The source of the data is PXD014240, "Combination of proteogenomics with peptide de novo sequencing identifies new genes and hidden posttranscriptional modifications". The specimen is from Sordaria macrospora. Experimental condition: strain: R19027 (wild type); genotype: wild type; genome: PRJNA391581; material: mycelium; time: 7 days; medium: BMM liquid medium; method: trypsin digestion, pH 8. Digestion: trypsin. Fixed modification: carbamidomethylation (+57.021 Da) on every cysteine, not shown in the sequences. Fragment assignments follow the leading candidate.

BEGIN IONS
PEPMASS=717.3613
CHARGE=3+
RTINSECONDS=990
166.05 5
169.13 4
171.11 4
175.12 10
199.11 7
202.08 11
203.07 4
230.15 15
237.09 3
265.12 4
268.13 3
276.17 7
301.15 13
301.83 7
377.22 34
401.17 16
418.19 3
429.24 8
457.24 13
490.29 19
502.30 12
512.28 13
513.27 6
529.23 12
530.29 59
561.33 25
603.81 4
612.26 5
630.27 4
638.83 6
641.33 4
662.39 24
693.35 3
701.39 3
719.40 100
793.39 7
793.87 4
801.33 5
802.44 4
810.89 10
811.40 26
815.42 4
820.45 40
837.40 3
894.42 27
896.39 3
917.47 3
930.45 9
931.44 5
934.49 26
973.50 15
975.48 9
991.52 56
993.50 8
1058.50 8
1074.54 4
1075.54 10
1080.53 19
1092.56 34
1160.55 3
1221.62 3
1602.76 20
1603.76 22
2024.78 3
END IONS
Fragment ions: 171.11: PT-CO internal, 175.12: y1, 199.11: PT internal, 202.08: SN internal, 203.07: SD internal, 230.15: b2, 276.17: y2, 301.15: SNV internal, 377.22: y3, 401.17: PTSD internal, 429.24: KSNV internal, 490.29: y4, 502.30: a5, 512.28: b5-H2O, 513.27: b5-NH3, 529.23: PTSDQ internal, 530.29: b5, 561.33: y5, 630.27: PTSDQT internal, 662.39: y6, 701.39: y7-H2O, 719.40: y7, 802.44: y8-H2O, 810.89: y16++, 815.42: b8, 820.45: y8, 917.47: y9-NH3, 930.45: b9, 934.49: y9, 973.50: y10-H2O, 991.52: y10, 1058.50: b10, 1074.54: y11-H2O, 1075.54: y11-NH3, 1092.56: y11, 1602.76: y16-H2O, 1603.76: y16-NH3
Top hit: TKSNVPTSDQTGNTGTAITTR
Chance of being right: 99%
PTMs: none; Chemical formula: C86H148N28O36; Mass error: +0.4 ppm; Matched intensity: 78%; Bond coverage: 15 of 20; Source protein: Uncharacterized protein (SMACR_05018, A0A8S8ZZN2); Location: 339-359; Species: Sordaria macrospora; Observed mass: 2149.062 Da; Residues whose order the peaks leave open: T1-K2, S3-V5, P6-S8
Probable second peptide in the scan: GTPVSVGGSSGATTTR/2 at m/z 717.86, with 837.40: y9, 894.42: y10, 993.50: y11, 1080.53: y12